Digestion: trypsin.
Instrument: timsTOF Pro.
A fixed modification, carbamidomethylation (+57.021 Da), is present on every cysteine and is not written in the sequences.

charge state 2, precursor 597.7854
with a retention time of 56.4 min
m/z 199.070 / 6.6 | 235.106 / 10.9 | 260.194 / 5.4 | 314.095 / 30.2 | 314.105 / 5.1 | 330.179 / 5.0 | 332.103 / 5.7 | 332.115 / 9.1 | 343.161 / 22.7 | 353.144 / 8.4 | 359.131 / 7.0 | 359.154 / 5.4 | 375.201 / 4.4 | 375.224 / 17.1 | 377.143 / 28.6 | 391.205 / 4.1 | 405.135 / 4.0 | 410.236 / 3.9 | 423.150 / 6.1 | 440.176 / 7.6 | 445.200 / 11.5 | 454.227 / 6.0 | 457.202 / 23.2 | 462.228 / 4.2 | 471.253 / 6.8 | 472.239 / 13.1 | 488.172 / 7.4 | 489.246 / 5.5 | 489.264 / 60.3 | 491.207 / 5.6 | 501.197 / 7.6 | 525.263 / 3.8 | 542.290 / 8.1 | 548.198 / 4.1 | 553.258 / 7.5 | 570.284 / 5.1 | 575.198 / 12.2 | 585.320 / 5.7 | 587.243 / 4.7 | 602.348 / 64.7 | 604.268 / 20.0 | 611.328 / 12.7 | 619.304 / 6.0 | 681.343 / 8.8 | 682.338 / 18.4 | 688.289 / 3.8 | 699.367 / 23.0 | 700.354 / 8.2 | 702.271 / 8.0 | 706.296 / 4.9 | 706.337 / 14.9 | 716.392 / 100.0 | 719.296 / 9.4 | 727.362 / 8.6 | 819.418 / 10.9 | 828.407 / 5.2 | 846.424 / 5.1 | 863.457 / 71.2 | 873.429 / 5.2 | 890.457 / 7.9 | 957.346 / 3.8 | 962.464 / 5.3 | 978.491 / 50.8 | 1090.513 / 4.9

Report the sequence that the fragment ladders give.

At charge 2+, a precursor m/z of 597.7854 gives a neutral mass of 1193.556 Da.

The y ions, taken from the C-terminus, build up from water plus a proton (19.018):
y2 260.194: +241.176 = a gap that fits K + L/I (order open)
y3 375.224: +115.030 = D
y4 489.264: +114.040 = N
y5 602.348: +113.084 = L/I
y6 716.392: +114.044 = N
y7 863.457: +147.065 = F
y8 978.491: +115.034 = D
From the final y ion to the whole peptide (MH+): 216.07 = a gap that fits D + T, or E + S (order open)

b ladder (N-terminus first), start = proton (1.007):
b? 332.103: +331.096 = unidentified residues
b? 706.296: +374.193 = unidentified residues

Together the steps give <gap 216.07>DFNLND<gap 241.176>, with each open stretch written as its mass. Leu and Ile weigh the same, so both are written L.

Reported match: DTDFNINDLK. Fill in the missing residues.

- DT: calculated 216.075, observed 216.07
- LK: calculated 241.179, observed 241.176
The peptide's calculated mass is 1193.556 Da.

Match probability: 0.99
Identified fragments: y2 +LK (260.194), y3 +D (375.224), y4 +N (489.264), y5 +I (602.348), y6 +N (716.392), y7 +F (863.457), y8 +D (978.491), b3 +DTD (332.103), b6 +FNI (706.296), y4-H2O (471.253), y4-NH3 (472.239), y5-NH3 (585.320), y6-NH3 (699.367), y7-NH3 (846.424), b2-H2O (199.070), b3-H2O (314.095), b5-H2O (575.198), b6-H2O (688.289), int(IND) (343.161), int(FNI) (375.201), int(DFN) (377.143), int(NIND) (457.202), int(FNIN) (489.246)